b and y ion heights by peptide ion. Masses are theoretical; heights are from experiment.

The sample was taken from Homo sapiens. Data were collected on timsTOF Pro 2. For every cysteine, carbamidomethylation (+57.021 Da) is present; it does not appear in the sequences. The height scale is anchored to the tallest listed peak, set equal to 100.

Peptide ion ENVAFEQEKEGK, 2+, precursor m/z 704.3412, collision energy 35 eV
{343.161, 100}(b3) {333.177, 29}(y3) {690.309, 28}(b6) {947.411, 28}(b8) {1065.521, 28}(y9) {994.484, 24}(y8) {414.198, 22}(b4) {244.093, 20}(b2)
{847.416, 15}(y7) {590.314, 12}(y5) {818.368, 12}(b7) {718.373, 11}(y6) {461.272, 10}(y4) {1164.589, 6}(y10) {561.267, 5}(b5) {1204.548, 5}(b10)
{1075.505, 4}(b9)

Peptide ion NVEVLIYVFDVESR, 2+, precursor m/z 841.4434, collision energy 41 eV
{343.161, 100}(b3) {1127.573, 51}(y9) {442.230, 48}(b4) {1014.489, 47}(y8) {1240.657, 42}(y10) {851.426, 38}(y7) {605.289, 21}(y5) {490.262, 15}(y4)
{391.194, 14}(y3) {555.314, 9}(b5) {668.398, 8}(b6) {752.357, 7}(y6) {1339.726, 7}(y11)

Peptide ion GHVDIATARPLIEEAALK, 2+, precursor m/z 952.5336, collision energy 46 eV
{773.440, 100}(y7) {522.267, 68}(b5) {1382.800, 44}(y13) {983.577, 36}(y9) {531.314, 17}(y5)

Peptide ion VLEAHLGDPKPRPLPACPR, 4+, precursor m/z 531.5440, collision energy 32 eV
{644.869, 100}(y11^2+) {532.295, 78}(y9^2+) {600.292, 62}(y5) {550.298, 30}(b5) {1063.583, 26}(y9) {810.429, 9}(y7)

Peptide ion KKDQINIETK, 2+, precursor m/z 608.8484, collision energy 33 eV
{1088.595, 100}(y9) {1070.584, 94}(b9) {969.536, 84}(b8) {500.283, 75}(b4) {727.410, 53}(b6) {840.494, 47}(b7) {613.367, 34}(b5) {372.224, 30}(b3)
{604.330, 13}(y5) {960.500, 13}(y8) {490.287, 12}(y4)

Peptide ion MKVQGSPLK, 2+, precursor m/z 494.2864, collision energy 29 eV
{728.430, 100}(y7) {357.250, 68}(y3) {501.303, 64}(y5) {629.362, 58}(y6) {631.323, 57}(b6) {260.143, 39}(b2) {728.376, 8}(b7) {856.525, 8}(y8)
{359.211, 7}(b3)

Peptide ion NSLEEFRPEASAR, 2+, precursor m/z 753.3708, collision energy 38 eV
{933.490, 100}(y8) {1260.585, 76}(b11) {315.166, 69}(b3) {630.321, 69}(y6) {333.188, 47}(y3) {404.225, 25}(y4) {1102.516, 24}(b9) {533.268, 22}(y5)
{876.421, 22}(b7)

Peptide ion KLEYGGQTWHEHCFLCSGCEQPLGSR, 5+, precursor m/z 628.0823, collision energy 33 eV
{813.860, 100}(b13^2+) {529.309, 65}(y5) {432.257, 57}(y4) {319.172, 41}(y3) {776.394, 40}(b7) {887.394, 33}(b14^2+) {733.844, 30}(b12^2+) {534.292, 21}(b4)
{371.229, 20}(b3)

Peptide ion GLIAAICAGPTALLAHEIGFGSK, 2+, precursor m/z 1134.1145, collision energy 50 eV
{945.479, 100}(y9) {426.271, 73}(b5) {608.340, 44}(y6) {1497.806, 44}(y15) {1025.545, 44}(b11) {1568.843, 43}(y16) {827.444, 42}(b9) {1058.563, 37}(y10)
{1171.647, 35}(y11) {874.442, 34}(y8) {1393.787, 28}(b15) {1440.785, 28}(y14) {495.256, 24}(y5) {539.355, 24}(b6) {770.423, 24}(b8) {737.383, 22}(y7)
{1096.582, 19}(b12) {699.386, 14}(b7) {1322.750, 14}(b14) {291.166, 12}(y3) {1242.684, 10}(y12) {355.234, 9}(b4)

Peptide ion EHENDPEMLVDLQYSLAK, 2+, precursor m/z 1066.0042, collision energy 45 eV
{418.266, 100}(y4) {1309.536, 75}(b11) {510.194, 71}(b4) {822.472, 70}(y7) {851.317, 67}(b7) {1194.510, 52}(b10) {1506.787, 38}(y13) {267.109, 32}(b2)
{396.151, 32}(b3) {1095.441, 32}(b9) {982.357, 30}(b8) {625.221, 16}(b5) {937.499, 14}(y8)